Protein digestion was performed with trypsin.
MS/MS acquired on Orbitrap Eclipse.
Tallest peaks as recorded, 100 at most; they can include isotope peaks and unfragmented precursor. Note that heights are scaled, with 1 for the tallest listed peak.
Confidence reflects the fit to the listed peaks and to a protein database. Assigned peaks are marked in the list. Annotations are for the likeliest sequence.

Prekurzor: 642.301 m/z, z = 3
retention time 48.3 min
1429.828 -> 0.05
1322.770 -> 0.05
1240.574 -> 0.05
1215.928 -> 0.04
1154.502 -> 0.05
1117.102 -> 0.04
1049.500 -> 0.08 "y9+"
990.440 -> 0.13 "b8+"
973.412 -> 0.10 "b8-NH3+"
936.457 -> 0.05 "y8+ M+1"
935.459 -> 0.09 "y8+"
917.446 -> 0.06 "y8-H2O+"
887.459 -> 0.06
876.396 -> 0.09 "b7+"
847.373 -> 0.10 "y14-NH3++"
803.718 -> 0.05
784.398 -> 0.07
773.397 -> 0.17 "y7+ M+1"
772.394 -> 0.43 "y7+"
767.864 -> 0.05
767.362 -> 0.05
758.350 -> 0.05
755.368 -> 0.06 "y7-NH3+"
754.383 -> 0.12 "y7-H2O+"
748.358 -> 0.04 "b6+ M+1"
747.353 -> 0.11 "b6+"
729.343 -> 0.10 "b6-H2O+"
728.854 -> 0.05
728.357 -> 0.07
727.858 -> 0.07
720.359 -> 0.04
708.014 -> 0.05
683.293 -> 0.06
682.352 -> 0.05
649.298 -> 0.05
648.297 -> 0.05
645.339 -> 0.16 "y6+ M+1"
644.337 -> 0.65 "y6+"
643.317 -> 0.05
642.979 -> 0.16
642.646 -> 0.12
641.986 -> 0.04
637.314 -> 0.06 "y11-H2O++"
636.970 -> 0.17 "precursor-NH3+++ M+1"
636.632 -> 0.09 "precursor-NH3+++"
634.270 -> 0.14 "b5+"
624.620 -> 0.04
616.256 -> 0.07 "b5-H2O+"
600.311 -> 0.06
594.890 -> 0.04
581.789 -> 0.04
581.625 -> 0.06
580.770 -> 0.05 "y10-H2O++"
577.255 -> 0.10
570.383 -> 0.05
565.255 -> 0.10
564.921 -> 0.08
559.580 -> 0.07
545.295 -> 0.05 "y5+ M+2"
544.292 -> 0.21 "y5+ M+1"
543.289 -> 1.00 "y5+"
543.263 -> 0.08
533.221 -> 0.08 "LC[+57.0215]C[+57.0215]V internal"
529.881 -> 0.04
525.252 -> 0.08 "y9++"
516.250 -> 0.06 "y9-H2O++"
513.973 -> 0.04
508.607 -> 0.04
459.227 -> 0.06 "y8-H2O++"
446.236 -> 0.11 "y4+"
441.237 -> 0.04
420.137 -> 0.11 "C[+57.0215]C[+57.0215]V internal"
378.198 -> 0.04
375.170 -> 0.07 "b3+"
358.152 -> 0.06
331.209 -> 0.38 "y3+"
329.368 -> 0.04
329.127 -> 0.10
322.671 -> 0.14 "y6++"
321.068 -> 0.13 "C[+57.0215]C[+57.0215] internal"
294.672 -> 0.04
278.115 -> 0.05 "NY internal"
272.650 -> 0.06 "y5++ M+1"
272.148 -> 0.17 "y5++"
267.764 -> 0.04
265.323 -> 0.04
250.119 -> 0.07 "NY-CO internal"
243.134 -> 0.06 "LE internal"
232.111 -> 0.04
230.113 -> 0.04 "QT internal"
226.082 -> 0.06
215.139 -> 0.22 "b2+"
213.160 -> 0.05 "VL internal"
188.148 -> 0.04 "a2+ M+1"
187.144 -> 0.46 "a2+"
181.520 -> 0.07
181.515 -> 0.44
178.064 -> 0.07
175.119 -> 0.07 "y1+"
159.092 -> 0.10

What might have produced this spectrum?
TLC[+57.0215]C[+57.0215]VLENYQTPDGVR
Probability: 99%